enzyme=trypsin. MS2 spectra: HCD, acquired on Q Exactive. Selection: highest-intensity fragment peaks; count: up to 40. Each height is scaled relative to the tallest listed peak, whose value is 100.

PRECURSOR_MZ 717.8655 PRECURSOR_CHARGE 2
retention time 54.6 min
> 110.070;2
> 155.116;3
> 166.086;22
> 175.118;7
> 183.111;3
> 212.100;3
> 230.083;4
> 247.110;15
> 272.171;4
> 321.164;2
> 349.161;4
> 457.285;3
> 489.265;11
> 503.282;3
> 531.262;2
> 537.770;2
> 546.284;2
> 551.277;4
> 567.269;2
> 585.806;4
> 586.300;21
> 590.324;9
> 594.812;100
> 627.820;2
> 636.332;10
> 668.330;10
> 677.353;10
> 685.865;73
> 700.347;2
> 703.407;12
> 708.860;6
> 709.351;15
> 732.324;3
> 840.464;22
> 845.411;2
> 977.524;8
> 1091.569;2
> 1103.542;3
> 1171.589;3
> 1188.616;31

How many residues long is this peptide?
A total of 12 residues.

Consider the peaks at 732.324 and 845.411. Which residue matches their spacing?
Spacing 113.087 -> leucine or isoleucine (L/I), residue mass 113.084.

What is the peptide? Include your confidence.
VM(ox)PNHHLSQTVR
Conf.: 99%

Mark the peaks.
y(10)^2 (594.812); parent-CH4SO^2 (685.865); y(10) (1188.616); y(7) (840.464); y(10)-NH3^2 (586.300); b(2) (247.110); parent-NH3^2 (709.351); y(6) (703.407); y(8)^2 (489.265); y(11)-CH4SO^2 (636.332); y(11)^2 (668.330); y(5) (590.324); y(8) (977.524); y(1) (175.118); parent-H2O^2 (708.860); y(10)-H2O^2 (585.806); int. PNH (349.161); int. PN (212.100); y(10)-NH3 (1171.589); b(6) (732.324); b(2)-CH4SO (183.111); H immonium (110.070); b(7) (845.411); y(9) (1091.569); y(9)^2 (546.284); b(5)-CH4SO (531.262); y(9)-NH3^2 (537.770)